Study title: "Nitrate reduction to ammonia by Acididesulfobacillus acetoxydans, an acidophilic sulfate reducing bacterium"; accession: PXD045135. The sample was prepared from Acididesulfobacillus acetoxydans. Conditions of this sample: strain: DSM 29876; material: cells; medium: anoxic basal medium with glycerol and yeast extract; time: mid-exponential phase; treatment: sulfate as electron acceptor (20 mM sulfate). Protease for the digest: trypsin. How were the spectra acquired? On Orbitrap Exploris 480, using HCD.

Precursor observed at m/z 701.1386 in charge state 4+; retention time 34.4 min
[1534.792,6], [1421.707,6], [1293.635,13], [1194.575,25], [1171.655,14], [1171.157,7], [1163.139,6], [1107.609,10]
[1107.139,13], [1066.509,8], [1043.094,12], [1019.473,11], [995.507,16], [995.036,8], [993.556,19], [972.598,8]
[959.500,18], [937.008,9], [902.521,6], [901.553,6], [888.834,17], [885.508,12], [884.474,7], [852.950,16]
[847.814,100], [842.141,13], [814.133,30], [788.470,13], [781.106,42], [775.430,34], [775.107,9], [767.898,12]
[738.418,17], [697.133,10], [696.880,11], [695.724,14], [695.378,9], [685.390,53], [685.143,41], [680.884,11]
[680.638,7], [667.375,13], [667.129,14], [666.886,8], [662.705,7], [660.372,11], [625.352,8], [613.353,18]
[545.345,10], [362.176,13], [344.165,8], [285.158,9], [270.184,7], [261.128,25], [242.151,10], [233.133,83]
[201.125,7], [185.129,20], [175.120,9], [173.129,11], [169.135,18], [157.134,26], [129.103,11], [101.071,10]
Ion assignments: 847.814 [y22³⁺]; 233.133 [a2]; 685.390 [precursor-CH4SO⁴⁺ M+1]; 781.106 [y20³⁺]; 685.143 [precursor-CH4SO⁴⁺]; 814.133 [y21³⁺]; 261.128 [b2]; 993.556 [y17²⁺]; 738.418 [y19³⁺]; 1171.655 [y20²⁺ M+1]; 695.724 [y18³⁺]; 362.176 [b3]; 788.470 [y6]; 1107.139 [y19²⁺]; 1043.094 [y18²⁺]; 885.508 [y23³⁺]; 173.129 [internal-TV-CO]; 660.372 [y5]; 696.880 [precursor-NH3⁴⁺]; 697.133 [precursor-NH3⁴⁺ M+1]; 101.071 [imm. Q]; 545.345 [y4]; 175.120 [y1]; 937.008 [y16²⁺]; 972.598 [y8]; 344.165 [b3-H2O]; 1171.157 [y20²⁺]; 201.125 [internal-TV]; 662.705 [y17³⁺]; 901.553 [y7]
Leading candidate: M(ox)ITVQQVITDRDTLAQALKDKIER
Certainty: 99%
Modified residues: oxidation on M1
Calculated monoisotopic mass: 2800.5117 Da
Matched intensity: 59%
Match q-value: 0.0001
Order not shown by the fragments: T9-Q16, K21-E23
Apparently also in the isolation window: LAGGVAVIQVGAATETEMKEK (3+, m/z 701.38): 185.129 [b2]; 242.151 [b3]; 1066.509 [y9]; 1194.575 [y11]; 1421.707 [y13]; 1534.792 [y14]